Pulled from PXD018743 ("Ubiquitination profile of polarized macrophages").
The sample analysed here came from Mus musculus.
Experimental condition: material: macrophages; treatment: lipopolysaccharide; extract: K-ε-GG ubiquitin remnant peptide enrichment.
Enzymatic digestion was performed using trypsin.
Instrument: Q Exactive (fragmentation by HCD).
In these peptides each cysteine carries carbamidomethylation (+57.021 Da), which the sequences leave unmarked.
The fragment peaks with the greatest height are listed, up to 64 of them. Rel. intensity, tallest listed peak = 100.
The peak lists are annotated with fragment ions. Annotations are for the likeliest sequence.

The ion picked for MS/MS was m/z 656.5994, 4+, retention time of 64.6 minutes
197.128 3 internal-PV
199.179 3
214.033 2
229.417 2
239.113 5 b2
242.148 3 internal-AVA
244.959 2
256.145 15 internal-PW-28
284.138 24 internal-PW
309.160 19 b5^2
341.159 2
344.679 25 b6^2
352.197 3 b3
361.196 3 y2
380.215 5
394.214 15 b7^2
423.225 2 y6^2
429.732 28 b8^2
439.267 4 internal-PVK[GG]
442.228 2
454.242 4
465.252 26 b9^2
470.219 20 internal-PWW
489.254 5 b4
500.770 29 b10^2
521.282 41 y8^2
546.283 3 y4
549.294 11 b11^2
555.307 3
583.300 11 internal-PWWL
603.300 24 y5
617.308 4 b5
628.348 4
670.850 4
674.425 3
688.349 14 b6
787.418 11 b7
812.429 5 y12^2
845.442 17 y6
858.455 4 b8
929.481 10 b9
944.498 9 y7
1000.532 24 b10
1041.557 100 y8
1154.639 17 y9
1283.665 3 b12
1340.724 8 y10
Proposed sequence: THIHQAVAAAPWWLPVK[GG]GANWR (confidence 99%)
Formula: C123H179N37O28 | Theoretical neutral mass: 2622.3720 Da | Backbone bonds with an ion: 18 of 21 | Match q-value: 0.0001 | From protein: Formylglycine-generating enzyme (Sumf1, Q8R0F3) | Protein positions: 166-187 | Protein's organism: Mus musculus | Observed mass: 2622.368 Da | Order not fixed by the main ion series: T1-H2, A19-N20, W21-R22